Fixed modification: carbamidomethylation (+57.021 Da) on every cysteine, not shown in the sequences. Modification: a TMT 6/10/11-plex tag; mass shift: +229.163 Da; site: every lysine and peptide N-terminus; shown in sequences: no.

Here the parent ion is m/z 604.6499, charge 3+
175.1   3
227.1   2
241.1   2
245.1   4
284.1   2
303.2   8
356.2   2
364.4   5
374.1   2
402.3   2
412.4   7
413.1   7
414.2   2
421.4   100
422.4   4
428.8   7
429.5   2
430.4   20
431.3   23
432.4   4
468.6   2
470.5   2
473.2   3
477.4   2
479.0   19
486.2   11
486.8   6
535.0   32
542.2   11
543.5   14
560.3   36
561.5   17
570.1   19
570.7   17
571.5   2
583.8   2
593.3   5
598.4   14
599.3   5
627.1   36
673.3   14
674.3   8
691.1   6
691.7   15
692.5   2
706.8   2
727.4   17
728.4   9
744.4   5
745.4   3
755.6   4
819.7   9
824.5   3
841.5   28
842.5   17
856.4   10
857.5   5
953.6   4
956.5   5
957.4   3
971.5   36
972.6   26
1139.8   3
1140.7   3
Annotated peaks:
y(1)+: 175.1
y(2)+: 303.2
y(3)+: 431.3
y(4)+: 560.3
y(5)+: 673.3
y(6)+: 744.4
y(7)+: 841.5
y(7)++: 421.4
y(8)+: 956.5
y(8)++: 479.0
y(9)++: 543.5
b(2)+: 430.4
b(4)+: 598.4
b(5)+: 727.4
b(6)+: 856.4
b(7)+: 971.5
b(7)++: 486.2
b(8)++: 535.0
b(9)++: 570.1
b(10)++: 627.1
b(12)++: 755.6
b(13)++: 819.7
y(4)-H2O+: 542.2
y(7)-NH3+: 824.5
b(7)-H2O++: 477.4
a(2)+: 402.3
y(12)++ or b(11)++: 691.7
y(3)+ M+1: 432.4
y(4)+ M+1: 561.5
b(4)+ M+1: 599.3
y(5)+ M+1: 674.3
b(5)+ M+1: 728.4
y(6)+ M+1: 745.4
y(7)+ M+1: 842.5
b(6)+ M+1: 857.5
y(8)+ M+1: 957.4
b(7)+ M+1: 972.6
Sequence: SLPAEEDPALEQQR
Confidence in the match: 99%
Other candidates: none
Modified residues: only the fixed ones
Theoretical neutral mass: 1810.9264 Da
Precursor error: +0.8 ppm
Explained intensity: 84%
Backbone bonds with an ion: 11 of 13
Organism: Paratrimastix pyriformis
Residues whose order the peaks leave open: S1-L2, P3-A4

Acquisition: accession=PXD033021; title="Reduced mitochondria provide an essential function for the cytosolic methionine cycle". The material is from Paratrimastix pyriformis. Recorded for this sample: material: cells; tmt channels: differential centrifugation subcellular fractions (LOPIT). The peptides come from proteins digested with trypsin. These are CID spectra acquired on Orbitrap Fusion. MS2 resolution: low (0.5 m/z tolerance).